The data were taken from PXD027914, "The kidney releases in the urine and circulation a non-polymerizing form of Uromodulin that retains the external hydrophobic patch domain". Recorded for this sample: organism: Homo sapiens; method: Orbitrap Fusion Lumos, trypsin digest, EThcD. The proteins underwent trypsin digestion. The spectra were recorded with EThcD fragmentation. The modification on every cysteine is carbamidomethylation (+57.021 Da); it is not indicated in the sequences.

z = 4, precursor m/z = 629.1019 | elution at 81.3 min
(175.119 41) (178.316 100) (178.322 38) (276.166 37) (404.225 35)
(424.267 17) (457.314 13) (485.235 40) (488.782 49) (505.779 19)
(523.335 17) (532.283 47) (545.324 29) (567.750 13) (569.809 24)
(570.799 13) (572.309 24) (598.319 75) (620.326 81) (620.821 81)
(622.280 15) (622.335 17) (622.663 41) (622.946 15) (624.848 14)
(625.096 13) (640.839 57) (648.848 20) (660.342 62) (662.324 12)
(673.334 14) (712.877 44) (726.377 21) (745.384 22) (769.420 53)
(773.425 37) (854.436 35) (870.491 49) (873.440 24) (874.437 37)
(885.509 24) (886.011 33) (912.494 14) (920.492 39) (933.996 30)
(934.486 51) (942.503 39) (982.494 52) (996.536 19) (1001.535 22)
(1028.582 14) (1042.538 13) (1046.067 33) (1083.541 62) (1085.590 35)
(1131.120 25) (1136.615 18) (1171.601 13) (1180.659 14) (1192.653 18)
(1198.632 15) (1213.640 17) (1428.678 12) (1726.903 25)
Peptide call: HVGLVAASQLLQRPPGQTPSDTLK
Reliability: 99%
Mods: none
Theoretical neutral mass: 2512.3762 Da
Error: +0.9 ppm
Matched intensity: 28%
Bond coverage: 12 of 23
Neutral mass: 2512.378 Da
Order not fixed by the main ion series: G3-L4, A6-L10, P14-G16, T18-D21, T22-L23
Labelled peaks: c4 = 424.267, b10^2 = 488.782, c5 = 523.335, b11^2 = 545.324, y11^2 = 570.799, prec-NH3^4 = 624.848, prec-NH3^4 iso1 = 625.096, z12^2 = 640.839, y12^2 = 648.848, y13^2 = 712.877, z7 = 745.384, y14^2 = 769.420, z8 = 873.440, c17^2 = 885.509, c17^2 iso1 = 886.011, z19^2 = 996.536, z20^2 = 1046.067, c21^2 = 1085.590, z22^2 = 1131.120, z23^2 = 1180.659, c23^2 = 1192.653